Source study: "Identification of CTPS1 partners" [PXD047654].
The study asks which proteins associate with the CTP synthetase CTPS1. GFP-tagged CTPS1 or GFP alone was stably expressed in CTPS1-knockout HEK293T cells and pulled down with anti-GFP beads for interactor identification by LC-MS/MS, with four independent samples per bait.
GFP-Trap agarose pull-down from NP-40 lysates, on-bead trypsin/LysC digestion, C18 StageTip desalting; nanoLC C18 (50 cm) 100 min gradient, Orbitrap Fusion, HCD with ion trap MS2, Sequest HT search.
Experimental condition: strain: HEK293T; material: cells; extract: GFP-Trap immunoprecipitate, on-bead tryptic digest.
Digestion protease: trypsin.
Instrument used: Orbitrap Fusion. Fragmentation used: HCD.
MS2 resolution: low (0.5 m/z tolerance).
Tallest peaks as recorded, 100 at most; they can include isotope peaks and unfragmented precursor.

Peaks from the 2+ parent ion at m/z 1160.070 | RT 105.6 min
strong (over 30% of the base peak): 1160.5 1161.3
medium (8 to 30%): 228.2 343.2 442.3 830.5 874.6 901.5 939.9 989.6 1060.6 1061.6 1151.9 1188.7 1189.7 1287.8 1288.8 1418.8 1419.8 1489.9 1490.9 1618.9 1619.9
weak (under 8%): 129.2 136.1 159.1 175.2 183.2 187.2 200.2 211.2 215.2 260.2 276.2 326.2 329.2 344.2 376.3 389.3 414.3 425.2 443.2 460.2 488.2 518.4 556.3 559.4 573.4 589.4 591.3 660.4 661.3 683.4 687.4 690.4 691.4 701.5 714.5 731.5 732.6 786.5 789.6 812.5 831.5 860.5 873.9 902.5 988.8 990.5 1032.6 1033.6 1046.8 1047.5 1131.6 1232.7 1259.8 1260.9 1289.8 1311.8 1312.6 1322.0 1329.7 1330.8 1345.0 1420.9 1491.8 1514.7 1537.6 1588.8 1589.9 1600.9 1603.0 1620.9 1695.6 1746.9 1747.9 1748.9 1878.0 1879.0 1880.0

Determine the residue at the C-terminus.
R = arginine.

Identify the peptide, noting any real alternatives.
NLDVMKEAMVQAEEAAAEITR, probability 0.99

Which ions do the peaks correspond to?
175.2,y1
276.2,y2
389.3,y3
518.4,y4
589.4,y5
660.4,y6
731.5,y7
860.5,y8
989.6,y9
1060.6,y10
1188.7,y11
1287.8,y12
1418.8,y13
1489.9,y14
1618.9,y15
1746.9,y16
873.9,y16^2
1878.0,y17
939.9,y17^2
1046.8,y19^2
228.2,b2
343.2,b3
442.3,b4
573.4,b5
701.5,b6
830.5,b7
901.5,b8
1032.6,b9
1131.6,b10
1259.8,b11
1330.8,b12
1588.8,b14
714.5,y7-NH3
1600.9,y15-H2O
211.2,b2-NH3
326.2,b3-NH3
425.2,b4-NH3
556.3,b5-NH3
683.4,b6-H2O
812.5,b7-H2O
200.2,a2
414.3,a4
443.2,b4 M+1
661.3,y6 M+1
732.6,y7 M+1
831.5,b7 M+1
902.5,b8 M+1
990.5,y9 M+1
1033.6,b9 M+1
1061.6,y10 M+1
1189.7,y11 M+1
1260.9,b11 M+1
1288.8,y12 M+1
1419.8,y13 M+1
1490.9,y14 M+1
1619.9,y15 M+1
1747.9,y16 M+1
1879.0,y17 M+1

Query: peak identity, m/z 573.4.
For m/z 573.4, the assignment is b5: the first 5 residues (NLDVM), charge 1+.